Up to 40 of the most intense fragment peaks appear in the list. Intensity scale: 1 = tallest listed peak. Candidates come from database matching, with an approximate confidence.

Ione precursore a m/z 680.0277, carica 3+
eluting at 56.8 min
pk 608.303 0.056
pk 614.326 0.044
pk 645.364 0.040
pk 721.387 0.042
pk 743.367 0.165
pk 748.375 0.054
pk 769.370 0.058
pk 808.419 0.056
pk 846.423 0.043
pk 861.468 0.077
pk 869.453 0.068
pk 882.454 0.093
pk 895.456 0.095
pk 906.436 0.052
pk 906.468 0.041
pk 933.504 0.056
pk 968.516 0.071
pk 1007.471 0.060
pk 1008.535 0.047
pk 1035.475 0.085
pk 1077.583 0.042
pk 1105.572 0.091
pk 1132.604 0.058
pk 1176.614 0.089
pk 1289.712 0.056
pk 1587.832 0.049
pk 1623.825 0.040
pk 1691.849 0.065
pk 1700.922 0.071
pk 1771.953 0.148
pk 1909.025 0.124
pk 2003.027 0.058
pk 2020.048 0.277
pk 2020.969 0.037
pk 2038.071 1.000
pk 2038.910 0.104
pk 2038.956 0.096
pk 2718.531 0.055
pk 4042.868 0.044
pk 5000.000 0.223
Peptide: LNRNELEVHALWTDISK
ID confidence: 90%
PTMs: none
Calculated monoisotopic mass: 2037.0643 Da
Precursor error: -1.5 ppm
Share of listed intensity explained: 39%
Measured neutral mass: 2037.061 Da
Residues whose order the peaks leave open: L1-E7, W12-D14, I15-K17
Fragment ions:
m/z 2038.071: p
m/z 1105.572: b9
m/z 1176.614: b10
m/z 968.516: b8
m/z 869.453: b7
m/z 1691.849: b14
m/z 1289.712: b11
m/z 933.504: y8
m/z 846.423: b14^2
m/z 1077.583: a9

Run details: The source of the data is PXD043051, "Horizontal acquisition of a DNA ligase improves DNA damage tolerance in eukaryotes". The sample originates from Adineta vaga. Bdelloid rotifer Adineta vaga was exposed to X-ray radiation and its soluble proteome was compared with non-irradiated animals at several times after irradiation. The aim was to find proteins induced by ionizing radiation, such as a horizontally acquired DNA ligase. The digestion used trypsin. Acquired on timsTOF Pro.